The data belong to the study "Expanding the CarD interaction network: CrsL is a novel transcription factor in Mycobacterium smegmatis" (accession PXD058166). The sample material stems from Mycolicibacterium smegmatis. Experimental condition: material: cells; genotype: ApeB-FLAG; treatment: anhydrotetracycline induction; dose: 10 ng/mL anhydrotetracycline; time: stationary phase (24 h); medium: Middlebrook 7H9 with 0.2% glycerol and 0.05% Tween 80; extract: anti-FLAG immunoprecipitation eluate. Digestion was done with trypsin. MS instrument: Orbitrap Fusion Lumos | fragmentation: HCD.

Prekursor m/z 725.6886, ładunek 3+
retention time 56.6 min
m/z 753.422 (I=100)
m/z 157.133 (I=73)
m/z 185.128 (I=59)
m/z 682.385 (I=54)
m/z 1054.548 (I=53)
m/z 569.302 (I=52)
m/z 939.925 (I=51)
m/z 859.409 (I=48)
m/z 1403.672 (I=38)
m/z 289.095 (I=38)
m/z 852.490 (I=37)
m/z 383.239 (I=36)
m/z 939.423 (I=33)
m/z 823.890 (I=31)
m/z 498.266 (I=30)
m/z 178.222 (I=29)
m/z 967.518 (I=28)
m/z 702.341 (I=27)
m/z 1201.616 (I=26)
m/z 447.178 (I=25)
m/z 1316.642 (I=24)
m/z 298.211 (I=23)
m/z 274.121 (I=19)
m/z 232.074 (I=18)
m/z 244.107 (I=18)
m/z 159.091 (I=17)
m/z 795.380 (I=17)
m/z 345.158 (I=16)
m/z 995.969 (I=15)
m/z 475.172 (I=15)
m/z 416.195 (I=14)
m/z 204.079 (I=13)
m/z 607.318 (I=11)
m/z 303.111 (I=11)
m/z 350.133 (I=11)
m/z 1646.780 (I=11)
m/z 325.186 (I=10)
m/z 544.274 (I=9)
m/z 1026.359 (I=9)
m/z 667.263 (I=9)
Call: ALIC(cam)AGWSDFSDVALADHVK - 0.99
Formula: C97H147N25O30S | Theoretical neutral mass: 2174.0466 Da | Precursor error: -1.2 ppm | Share of listed intensity explained: 89% | Backbone bonds with an ion: 15 of 19 | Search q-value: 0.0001 | Source protein: Glycosyl transferase (gtf1, A0QPG4) | Organism: Mycolicibacterium smegmatis | Stretches of unproven order: A1-L2, C4-A5, H18-K20
Assigned peaks: a(2) (157.133), imm. W (159.091), b(2) (185.128), C(cam)A-CO internal (204.079), C(cam)A internal (232.074), GW internal (244.107), IC(cam) internal (274.121), C(cam)AG internal (289.095), b(3) (298.211), IC(cam)A internal (345.158), SDF internal (350.133), y(3) (383.239), C(cam)AGW internal (475.172), y(4) (498.266), y(5) (569.302), y(6) (682.385), y(13)^2+ (702.341), y(7) (753.422), y(14)^2+ (795.380), y(15)^2+ (823.890), y(8) (852.490), b(8) (859.409), y(17)^2+ (939.423), y(17)^2+ isotope (939.925), y(9) (967.518), y(18)^2+ (995.969), y(10) (1054.548), y(11) (1201.616), y(12) (1316.642), y(13) (1403.672), y(15) (1646.780)